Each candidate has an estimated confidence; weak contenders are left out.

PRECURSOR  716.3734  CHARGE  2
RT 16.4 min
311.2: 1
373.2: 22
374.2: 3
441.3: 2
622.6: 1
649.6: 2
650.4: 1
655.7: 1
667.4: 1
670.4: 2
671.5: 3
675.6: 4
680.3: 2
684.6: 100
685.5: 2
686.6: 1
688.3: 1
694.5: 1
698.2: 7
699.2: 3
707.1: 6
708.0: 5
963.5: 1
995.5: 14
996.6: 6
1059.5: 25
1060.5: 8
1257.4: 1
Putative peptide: VGGRVM[+15.9949]SLQDPTR - fairly confident
PTMs: oxidation on M6 | Theoretical neutral mass: 1430.7300 Da | Matched intensity: 26% | Cleavages seen: 1 of 12 | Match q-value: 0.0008 | Source protein: Tryptophan--tRNA ligase (trpS, P67592) | Location: 180-192 | Taxon: Staphylococcus aureus | Order not fixed by the main ion series: V1-D10, P11-R13
Fragment annotation:
ion	m/z
y(3)	373.2
y(3) iso1	374.2
b(10)	1059.5
b(10) iso1	1060.5

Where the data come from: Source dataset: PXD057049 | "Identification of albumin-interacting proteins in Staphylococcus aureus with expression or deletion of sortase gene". Source organism: Staphylococcus aureus. Conditions of this sample: genotype: srtA deletion; treatment: albumin bait; extract: albumin pull-down. The peptides result from digestion with trypsin. Data were collected with CID fragmentation on LTQ Orbitrap Elite. Expect fragment mass errors of up to 0.5 m/z.